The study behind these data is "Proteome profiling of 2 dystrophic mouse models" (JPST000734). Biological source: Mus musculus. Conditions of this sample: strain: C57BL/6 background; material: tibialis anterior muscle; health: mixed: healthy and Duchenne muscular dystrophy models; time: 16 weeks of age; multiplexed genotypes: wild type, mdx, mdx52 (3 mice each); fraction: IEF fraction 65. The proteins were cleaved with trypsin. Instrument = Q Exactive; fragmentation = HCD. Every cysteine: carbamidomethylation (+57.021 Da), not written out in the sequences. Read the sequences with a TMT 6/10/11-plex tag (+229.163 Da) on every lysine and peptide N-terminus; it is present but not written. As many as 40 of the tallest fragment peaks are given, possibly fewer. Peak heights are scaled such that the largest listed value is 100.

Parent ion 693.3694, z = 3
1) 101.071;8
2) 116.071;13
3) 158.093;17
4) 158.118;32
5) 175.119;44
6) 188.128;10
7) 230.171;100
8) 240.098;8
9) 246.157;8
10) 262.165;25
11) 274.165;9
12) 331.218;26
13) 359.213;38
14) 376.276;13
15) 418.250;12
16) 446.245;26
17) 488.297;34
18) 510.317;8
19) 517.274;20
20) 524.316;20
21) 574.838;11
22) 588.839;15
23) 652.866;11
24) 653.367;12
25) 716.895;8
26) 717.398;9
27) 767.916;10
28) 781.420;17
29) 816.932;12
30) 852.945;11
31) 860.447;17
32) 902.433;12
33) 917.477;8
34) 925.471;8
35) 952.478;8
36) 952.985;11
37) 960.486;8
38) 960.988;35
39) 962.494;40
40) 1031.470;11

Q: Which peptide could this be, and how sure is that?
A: ESPFKEQQEE(+14.02)QAR - 90%

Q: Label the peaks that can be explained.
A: Q immonium (101.071) | y1-NH3 (158.093) | y1 (175.119) | whole tag (230.171) | y2 (246.157) | a1 (331.218) | b1 (359.213) | a2 (418.250) | b2 (446.245) | y4 (517.274) | b5++ (524.316) | b6++ (588.839) | b7++ (652.866) | b7++ 13C (653.367) | b8++ (716.895) | b8++ 13C (717.398) | b9++ (781.420) | y11++ (816.932) | b10++ (852.945) | y12++ (860.447) | y7 (902.433) | y8 (1031.470)

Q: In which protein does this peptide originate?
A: Laminin subunit beta-1 (Lamb1, P02469), residues 1364 to 1376.